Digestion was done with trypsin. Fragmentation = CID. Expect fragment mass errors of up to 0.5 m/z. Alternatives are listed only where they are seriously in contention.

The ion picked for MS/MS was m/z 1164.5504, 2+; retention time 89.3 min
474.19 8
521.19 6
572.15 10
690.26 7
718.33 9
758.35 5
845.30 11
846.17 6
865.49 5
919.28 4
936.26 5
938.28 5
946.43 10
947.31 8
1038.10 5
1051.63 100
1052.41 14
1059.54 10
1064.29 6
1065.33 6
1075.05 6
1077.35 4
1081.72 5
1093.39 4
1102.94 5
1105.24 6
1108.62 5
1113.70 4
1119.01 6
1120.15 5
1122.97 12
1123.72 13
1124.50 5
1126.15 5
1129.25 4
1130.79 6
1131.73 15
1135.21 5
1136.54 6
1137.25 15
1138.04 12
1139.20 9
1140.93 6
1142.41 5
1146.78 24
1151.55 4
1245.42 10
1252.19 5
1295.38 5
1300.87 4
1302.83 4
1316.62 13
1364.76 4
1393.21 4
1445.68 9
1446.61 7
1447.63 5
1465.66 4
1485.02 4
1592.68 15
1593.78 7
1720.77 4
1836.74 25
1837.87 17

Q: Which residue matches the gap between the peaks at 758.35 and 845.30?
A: gap=86.95; residue=serine (S); residue mass=87.03

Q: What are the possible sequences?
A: EPPPAPFFEAGELTSWSFYR (prob. 0.99)

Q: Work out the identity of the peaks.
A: y(4) (572.15); y(5) (758.35); y(6) (845.30); y(7) (946.43); y(8) (1059.54); y(10) (1245.42); y(11) (1316.62); y(12) (1445.68); y(13) (1592.68); y(15) (1836.74); y(18)^2 (1051.63); b(5)-H2O (474.19); b(7)-H2O (718.33); b(8)-H2O (865.49); b(10)-H2O (1065.33); b(13)-H2O (1364.76); b(14)-H2O (1465.66); y(6)+i (846.17); y(12)+i (1446.61); y(13)+i (1593.78); y(15)+i (1837.87)

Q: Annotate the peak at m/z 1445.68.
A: The signal at m/z 1445.68 is annotated y(12): the last 12 residues (EAGELTSWSFYR), charge 1+.

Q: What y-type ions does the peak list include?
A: y4, y5, y6, y7, y8, y10, y11, y12, y13, y15 and y18.